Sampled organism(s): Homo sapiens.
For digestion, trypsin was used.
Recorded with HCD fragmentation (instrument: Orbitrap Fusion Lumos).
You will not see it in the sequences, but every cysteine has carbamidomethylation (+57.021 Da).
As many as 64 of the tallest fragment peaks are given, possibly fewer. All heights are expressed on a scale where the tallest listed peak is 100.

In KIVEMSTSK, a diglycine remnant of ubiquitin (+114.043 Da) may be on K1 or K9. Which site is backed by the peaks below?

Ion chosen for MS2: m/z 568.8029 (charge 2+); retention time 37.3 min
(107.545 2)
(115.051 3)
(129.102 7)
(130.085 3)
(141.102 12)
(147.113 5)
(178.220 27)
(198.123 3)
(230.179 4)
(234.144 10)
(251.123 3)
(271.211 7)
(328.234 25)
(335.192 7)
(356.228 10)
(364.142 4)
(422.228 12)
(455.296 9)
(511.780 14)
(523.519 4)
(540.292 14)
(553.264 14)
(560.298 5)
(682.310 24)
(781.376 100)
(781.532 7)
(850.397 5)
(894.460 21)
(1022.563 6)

Evidence: y6 at 682.310, y7 at 781.376 and y8 at 894.460. Fits K1. Does not fit K9. With the modification at K1, the peptide reads K[+114.0429]IVEMSTSK.

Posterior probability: 0.99
Marked peaks:
y1-H2O	129.102
y1-NH3	130.085
y1	147.113
y2	234.144
a2	328.234
y3	335.192
b2	356.228
y4	422.228
b3	455.296
y5	553.264
prec-NH3^2+	560.298
y6	682.310
y7	781.376
y8	894.460